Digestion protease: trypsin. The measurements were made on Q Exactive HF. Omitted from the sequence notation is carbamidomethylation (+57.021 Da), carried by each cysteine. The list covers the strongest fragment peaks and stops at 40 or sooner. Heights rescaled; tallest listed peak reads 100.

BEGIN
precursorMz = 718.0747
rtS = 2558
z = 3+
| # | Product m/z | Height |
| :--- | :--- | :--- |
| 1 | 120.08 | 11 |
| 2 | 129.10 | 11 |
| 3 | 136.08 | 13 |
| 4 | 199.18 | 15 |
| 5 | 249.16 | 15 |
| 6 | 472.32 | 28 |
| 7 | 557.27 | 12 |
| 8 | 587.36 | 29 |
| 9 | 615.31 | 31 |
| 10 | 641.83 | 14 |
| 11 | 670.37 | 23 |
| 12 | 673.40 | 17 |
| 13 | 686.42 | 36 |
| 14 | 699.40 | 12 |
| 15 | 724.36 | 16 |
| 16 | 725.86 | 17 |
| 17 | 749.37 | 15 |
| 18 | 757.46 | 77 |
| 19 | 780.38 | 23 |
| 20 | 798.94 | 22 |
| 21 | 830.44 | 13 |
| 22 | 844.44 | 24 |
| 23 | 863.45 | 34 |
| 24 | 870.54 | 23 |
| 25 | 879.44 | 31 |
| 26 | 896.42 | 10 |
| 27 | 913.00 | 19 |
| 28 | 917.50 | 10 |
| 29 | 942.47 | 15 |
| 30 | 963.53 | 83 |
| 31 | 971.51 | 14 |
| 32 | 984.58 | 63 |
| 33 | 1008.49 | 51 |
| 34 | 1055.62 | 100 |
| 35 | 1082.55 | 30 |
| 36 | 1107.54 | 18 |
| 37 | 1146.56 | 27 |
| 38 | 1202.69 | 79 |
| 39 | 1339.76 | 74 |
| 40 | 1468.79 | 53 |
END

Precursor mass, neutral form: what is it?
By the relation M = (m/z − 1.00728) × 3, M is 2151.202 Da.

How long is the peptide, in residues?
19 residues in total.

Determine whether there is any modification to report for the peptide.
No, none to report.

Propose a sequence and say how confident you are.
ILTVEKEHFANLAVDAILR (99%)

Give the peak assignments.
y10 = 1055.62, y17^2+ = 963.53, y11 = 1202.69, y7 = 757.46, y12 = 1339.76, y9 = 984.58, y13 = 1468.79, y6 = 686.42, y15^2+ = 863.45, y5 = 587.36, y4 = 472.32, y8 = 870.54, y12^2+ = 670.37, y14^2+ = 798.94, y16^2+ = 913.00, a2 = 199.18, b11^2+ = 641.83, imm F = 120.08

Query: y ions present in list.
y4, y5, y6, y7, y8, y9, y10, y11, y12, y13, y14, y15, y16 and y17.

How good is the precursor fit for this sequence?
Theoretical m/z = 718.0757, thus error = -1.4 ppm.